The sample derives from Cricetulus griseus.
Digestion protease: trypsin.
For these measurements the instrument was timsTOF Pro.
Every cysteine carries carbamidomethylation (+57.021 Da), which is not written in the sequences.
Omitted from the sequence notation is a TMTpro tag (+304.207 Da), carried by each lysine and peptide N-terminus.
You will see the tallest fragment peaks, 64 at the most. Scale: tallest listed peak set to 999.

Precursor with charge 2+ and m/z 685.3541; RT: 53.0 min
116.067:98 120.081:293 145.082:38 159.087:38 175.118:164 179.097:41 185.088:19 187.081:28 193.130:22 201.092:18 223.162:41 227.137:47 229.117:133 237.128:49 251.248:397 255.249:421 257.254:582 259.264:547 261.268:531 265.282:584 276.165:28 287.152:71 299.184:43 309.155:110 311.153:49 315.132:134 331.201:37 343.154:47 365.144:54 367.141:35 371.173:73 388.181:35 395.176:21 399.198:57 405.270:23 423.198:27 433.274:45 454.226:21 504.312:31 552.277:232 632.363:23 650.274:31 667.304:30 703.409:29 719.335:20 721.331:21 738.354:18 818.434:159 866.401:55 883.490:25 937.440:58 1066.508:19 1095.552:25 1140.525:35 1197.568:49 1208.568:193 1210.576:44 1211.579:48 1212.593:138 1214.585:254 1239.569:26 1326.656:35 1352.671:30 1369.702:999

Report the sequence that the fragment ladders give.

Precursor neutral mass is 1368.694 Da (m/z 685.3541, charge state 2+).

We read the y series from the C-terminus, starting from water plus a proton (19.018):
y1 175.118: +156.100 = R
y2 276.165: +101.047 = T
y4 552.277: +276.112 = perhaps E + F (order unknown)
y5 667.304: +115.027 = D
y6 738.354: +71.050 = A
y7 866.401: +128.047 = Q
y8 937.440: +71.039 = A
Difference between MH+ and the last y ion: 432.26 = Q with the terminal +304.21

b ions read from the N-terminal end; the starting point is a proton (1.007):
b1 433.274: +432.267 = Q with the terminal +304.21
b2 504.312: +71.038 = A
b3 632.363: +128.051 = Q
b4 703.409: +71.046 = A
b5 818.434: +115.025 = D

Partial sequence: QAQAD[gap 276.112]TR.

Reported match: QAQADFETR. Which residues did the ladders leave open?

The gap of 276.112 is FE, calculated 276.111.
Its calculated mass is 1368.696 Da, and the precursor gives 1368.694.

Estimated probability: 99%
Interpreted peaks: 175.118 [y1] | 276.165 [y2] | 552.277 [y4] | 667.304 [y5] | 738.354 [y6] | 866.401 [y7] | 937.440 [y8] | 433.274 [b1] | 504.312 [b2] | 632.363 [b3] | 703.409 [b4] | 818.434 [b5] | 388.181 [y3-NH3] | 650.274 [y5-NH3] | 1369.702 [precursor] | 120.081 [immonium F]